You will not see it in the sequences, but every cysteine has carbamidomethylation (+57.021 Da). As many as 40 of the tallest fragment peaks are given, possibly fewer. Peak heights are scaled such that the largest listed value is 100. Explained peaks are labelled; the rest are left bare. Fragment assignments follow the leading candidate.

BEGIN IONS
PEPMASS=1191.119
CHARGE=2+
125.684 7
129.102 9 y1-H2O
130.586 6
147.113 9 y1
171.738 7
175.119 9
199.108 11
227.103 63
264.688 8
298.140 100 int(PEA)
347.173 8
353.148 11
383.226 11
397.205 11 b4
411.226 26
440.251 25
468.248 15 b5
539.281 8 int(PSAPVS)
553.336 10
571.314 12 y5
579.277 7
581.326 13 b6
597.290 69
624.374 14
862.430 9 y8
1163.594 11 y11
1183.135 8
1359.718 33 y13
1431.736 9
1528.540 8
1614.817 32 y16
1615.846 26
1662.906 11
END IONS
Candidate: GLPEALADPSAPVSTIYGAHTVSK
Probability: 90%
Modifications: none; Chemical formula: C106H169N27O35; Explained intensity: 43%; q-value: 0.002; From protein: Uncharacterized protein (NCU07112, Q7S663); Organism: Neurospora crassa; Order taken from the database: G1-E4, A7-D8, P9-A11, P12-V13, S14-I16, Y17-A19, H20-S23

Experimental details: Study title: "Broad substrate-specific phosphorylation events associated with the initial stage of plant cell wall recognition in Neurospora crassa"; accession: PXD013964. Source organism: Neurospora crassa. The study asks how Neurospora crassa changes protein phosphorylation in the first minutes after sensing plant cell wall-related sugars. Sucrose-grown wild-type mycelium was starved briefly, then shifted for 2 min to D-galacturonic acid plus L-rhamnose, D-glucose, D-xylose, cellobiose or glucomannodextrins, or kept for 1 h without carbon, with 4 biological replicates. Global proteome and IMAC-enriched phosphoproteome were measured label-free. Experimental condition: strain: FGSC 2489; genotype: wild type; medium: Vogel's salts, pre-grown on 2% sucrose; treatment: D-xylose; dose: 2 mM; time: 2 minute. Proteins were subjected to digestion with trypsin. Instrument: Q Exactive.